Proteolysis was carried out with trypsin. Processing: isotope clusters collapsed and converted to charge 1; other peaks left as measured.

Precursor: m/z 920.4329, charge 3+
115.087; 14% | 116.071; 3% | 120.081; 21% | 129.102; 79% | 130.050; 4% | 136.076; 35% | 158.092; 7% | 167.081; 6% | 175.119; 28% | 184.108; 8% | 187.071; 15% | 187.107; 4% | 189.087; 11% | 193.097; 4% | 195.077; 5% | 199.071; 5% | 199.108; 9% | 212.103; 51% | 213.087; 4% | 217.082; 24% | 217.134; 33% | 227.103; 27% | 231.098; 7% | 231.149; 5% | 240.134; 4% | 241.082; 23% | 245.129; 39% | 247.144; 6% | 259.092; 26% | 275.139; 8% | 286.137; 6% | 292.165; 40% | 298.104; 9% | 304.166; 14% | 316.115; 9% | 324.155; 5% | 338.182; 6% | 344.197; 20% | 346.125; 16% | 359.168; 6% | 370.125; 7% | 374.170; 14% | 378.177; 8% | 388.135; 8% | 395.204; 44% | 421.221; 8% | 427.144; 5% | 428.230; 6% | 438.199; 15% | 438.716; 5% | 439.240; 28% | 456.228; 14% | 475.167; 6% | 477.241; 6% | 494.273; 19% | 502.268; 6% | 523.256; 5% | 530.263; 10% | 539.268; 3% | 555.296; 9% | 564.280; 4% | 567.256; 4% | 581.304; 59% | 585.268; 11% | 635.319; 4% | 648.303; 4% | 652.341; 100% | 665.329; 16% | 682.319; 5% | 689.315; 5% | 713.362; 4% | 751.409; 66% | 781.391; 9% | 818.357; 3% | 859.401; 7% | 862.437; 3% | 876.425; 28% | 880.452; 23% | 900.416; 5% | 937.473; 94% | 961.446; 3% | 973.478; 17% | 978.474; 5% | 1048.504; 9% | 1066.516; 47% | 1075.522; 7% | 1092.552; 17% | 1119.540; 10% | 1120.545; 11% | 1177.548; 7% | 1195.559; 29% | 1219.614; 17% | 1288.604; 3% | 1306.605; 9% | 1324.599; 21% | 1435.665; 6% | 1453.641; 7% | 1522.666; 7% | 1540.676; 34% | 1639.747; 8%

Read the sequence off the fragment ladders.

The precursor at m/z 920.4329, charge 3+, has a neutral mass of 2758.277 Da.

Reading from the C-terminal end, the y series starts at water plus a proton (19.018):
y1 175.119: +156.101 = R
y2 338.182: +163.063 = Y
y3 395.204: +57.022 = G
y4 494.273: +99.069 = V
y5 581.304: +87.031 = S
y6 652.341: +71.037 = A
y7 751.409: +99.068 = V
y8 880.452: +129.043 = E
y9 937.473: +57.021 = G
y10 1066.516: +129.043 = E
y11 1195.559: +129.043 = E
y12 1324.599: +129.040 = E
y13 1453.641: +129.042 = E
y14 1540.676: +87.035 = S
y15 1639.747: +99.071 = V
Taking the last y ion from MH+ leaves 1119.54 = a gap, not read here

b ladder (N-terminus first), start = proton (1.007):
b2 292.165: +291.158 = a mass that would fit K + Y
b(n) 665.329: +373.164 = a gap, not read here
b(n) 876.425: +211.096 = a mass that would fit N + P
b(n) 973.478: +97.053 = P
b(n) 1120.545: +147.067 = F
b(n) 1219.614: +99.069 = V

These singly charged ions give only part of the sequence: {291.158}{373.164}{211.096}PFVSEEEEGEVASVGYR.

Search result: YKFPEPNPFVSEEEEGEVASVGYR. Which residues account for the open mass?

YK weighs 291.158, for the gap of 291.158.
FPE weighs 373.164, for the gap of 373.164.
PN weighs 211.096, for the gap of 211.096.
The peptide's calculated mass is 2758.276 Da.

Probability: 99%
Fragment ions:
175.119 → y1
338.182 → y2
395.204 → y3
494.273 → y4
581.304 → y5
652.341 → y6
751.409 → y7
880.452 → y8
937.473 → y9
1066.516 → y10
1195.559 → y11
1324.599 → y12
1453.641 → y13
1540.676 → y14
1639.747 → y15
292.165 → b2
665.329 → b5
876.425 → b7
438.716 → b7 2+
973.478 → b8
1120.545 → b9
1219.614 → b10
158.092 → y1-NH3
378.177 → y3-NH3
477.241 → y4-NH3
564.280 → y5-NH3
635.319 → y6-NH3
862.437 → y8-H2O
1048.504 → y10-H2O
1177.548 → y11-H2O
1522.666 → y14-H2O
275.139 → b2-NH3
421.221 → b3-H2O
648.303 → b5-NH3
859.401 → b7-NH3
1092.552 → a9
184.108 → int(PN-CO)
187.071 → int(EG)
187.107 → int(VS)
189.087 → int(SE-CO)
199.071 → int(SE-H2O)
199.108 → int(PE-CO)
212.103 → int(PN)
217.082 → int(SE)
217.134 → int(FP-CO)
227.103 → int(PE)
231.098 → int(EE-CO)
241.082 → int(EE-H2O)
245.129 → int(FP)
247.144 → int(FV)
259.092 → int(EE)
286.137 → int(GEV)
298.104 → int(EEG-H2O)
316.115 → int(EEG)
324.155 → int(PEP)
344.197 → int(PFV)
346.125 → int(SEE)
359.168 → int(NPF)
370.125 → int(EEE-H2O)
374.170 → int(FPE)
388.135 → int(EEE)
438.199 → int(PEPN)
456.228 → int(PNPF)
475.167 → int(SEEE)
502.268 → int(KFPE)
555.296 → int(PNPFV)
682.319 → int(PEPNPF)
689.315 → int(PFVSEE)
120.081 → imm(F)
136.076 → imm(Y)